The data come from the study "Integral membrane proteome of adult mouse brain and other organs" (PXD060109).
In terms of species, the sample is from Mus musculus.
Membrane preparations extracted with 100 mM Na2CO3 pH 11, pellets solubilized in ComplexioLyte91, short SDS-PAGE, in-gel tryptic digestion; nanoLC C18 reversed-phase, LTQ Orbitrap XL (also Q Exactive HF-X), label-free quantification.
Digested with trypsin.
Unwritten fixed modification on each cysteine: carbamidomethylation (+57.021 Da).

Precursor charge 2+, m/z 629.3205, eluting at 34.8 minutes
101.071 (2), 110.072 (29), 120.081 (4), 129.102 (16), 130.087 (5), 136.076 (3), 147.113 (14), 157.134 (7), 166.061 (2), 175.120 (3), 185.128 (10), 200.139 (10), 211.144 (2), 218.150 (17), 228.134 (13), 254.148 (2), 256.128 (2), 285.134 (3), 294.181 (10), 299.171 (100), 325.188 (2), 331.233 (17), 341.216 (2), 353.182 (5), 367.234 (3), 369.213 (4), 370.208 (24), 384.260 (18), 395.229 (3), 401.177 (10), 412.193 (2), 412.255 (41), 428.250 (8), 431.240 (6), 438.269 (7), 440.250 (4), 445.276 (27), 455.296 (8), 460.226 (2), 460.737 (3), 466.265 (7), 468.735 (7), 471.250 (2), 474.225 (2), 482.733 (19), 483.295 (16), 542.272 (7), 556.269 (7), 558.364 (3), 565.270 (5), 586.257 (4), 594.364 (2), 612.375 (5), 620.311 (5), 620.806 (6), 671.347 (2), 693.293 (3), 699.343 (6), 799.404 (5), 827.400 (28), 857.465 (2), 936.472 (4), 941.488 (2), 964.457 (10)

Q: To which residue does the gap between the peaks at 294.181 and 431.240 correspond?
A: Between the peaks lies a gap of 137.059, matching histidine (H), for which the residue mass is 137.059.

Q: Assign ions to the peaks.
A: 101.071 = imm(Q) | 110.072 = imm(H) | 120.081 = imm(F) | 129.102 = y1-H2O | 130.087 = y1-NH3 | 147.113 = y1 | 294.181 = y2 | 299.171 = int QGL | 401.177 = b3 | 431.240 = y3 | 482.733 = b8++ | 542.272 = y4-NH3 | 556.269 = b9++ | 586.257 = b5 | 620.311 = precursor-H2O++ | 620.806 = precursor-NH3++ | 671.347 = a6 | 699.343 = b6 | 799.404 = a7 | 827.400 = b7 | 857.465 = y7 | 964.457 = b8

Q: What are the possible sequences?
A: REDQGLQHFK
Posterior probability: 0.99

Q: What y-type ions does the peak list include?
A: y1, y2, y3 and y7.